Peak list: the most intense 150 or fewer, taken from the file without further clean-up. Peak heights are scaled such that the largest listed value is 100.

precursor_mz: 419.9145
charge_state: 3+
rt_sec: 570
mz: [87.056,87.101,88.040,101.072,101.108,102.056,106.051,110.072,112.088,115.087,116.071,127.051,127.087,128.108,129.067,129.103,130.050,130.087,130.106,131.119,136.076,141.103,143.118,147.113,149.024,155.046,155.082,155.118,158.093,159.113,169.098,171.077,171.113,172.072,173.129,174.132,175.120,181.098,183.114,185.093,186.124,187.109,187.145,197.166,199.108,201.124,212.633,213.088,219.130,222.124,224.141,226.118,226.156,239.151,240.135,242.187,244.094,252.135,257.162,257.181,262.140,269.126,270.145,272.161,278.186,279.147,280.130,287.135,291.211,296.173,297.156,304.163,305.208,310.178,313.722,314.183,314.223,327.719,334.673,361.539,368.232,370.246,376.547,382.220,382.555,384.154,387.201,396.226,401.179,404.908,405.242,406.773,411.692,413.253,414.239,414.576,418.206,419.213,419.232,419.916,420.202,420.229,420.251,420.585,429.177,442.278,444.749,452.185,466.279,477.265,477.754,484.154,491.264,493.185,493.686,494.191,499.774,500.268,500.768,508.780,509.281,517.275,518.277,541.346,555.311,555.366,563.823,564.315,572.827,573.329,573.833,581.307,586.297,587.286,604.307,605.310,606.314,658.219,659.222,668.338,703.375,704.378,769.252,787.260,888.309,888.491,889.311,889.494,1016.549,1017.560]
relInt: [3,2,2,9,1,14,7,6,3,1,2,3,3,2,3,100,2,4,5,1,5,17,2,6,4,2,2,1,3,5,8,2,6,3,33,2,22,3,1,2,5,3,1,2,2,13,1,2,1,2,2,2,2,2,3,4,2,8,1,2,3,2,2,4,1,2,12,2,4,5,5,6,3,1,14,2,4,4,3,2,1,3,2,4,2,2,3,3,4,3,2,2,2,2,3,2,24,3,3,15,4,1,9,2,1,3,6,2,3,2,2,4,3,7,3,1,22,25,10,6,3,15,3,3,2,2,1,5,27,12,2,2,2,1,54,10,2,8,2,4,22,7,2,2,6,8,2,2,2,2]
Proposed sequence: LKQK(+57.02)VSVNER [90%]
Chemical formula: C53H96N18O17
Calculated monoisotopic mass: 1256.7201 Da
Precursor mass error: +1.3 ppm
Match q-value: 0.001
Species: Homo sapiens
Observed mass: 1256.722 Da
Residues whose order the peaks leave open: none
Annotation: 87.056 imm N | 101.072 imm Q | 101.108 imm K | 102.056 imm E | 112.088 imm R-NH3 | 158.093 y1-NH3 | 175.120 y1 | 242.187 b2 | 278.186 b4^2 | 287.135 y2-NH3 | 304.163 y2 | 327.719 b5^2 | 370.246 b3 | 382.220 y9^3 | 382.555 y9^3 isotope | 401.179 y3-NH3 | 413.253 internal QK(+57.02)V | 414.239 parent-NH3^3 | 414.576 parent-NH3^3 isotope | 418.206 y3 | 419.213 y3 isotope | 419.916 parent^3 | 420.251 parent^3 isotope | 420.585 parent^3 2nd isotope | 442.278 internal KQK(+57.02) | 444.749 y7^2 | 499.774 y8-H2O^2 | 500.268 y8-NH3^2 | 500.768 y8-NH3^2 isotope | 508.780 y8^2 | 509.281 y8^2 isotope | 517.275 y4 | 518.277 y4 isotope | 541.346 internal KQK(+57.02)V | 555.366 b4 | 563.823 y9-H2O^2 | 564.315 y9-NH3^2 | 572.827 y9^2 | 573.329 y9^2 isotope | 573.833 y9^2 2nd isotope | 586.297 y5-H2O | 587.286 y5-NH3 | 604.307 y5 | 605.310 y5 isotope | 606.314 y5 2nd isotope | 703.375 y6 | 704.378 y6 isotope | 888.491 y7 | 889.494 y7 isotope | 1016.549 y8 | 1017.560 y8 isotope

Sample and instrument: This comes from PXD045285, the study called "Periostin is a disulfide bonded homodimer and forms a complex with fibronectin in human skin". The specimen is from Homo sapiens. The study characterises the protein periostin in human skin and in dermal and pulmonary fibroblasts in vitro. It asks whether periostin forms disulfide-bonded complexes. Gel bands from non-reduced gels were digested and analysed by LC-MS/MS, showing a periostin homodimer and a periostin–fibronectin complex. Conditions of this sample: material: skin; fraction: lower gel band. Peptides were produced with trypsin as the protease. Spectra were recorded on Orbitrap Eclipse using HCD fragmentation.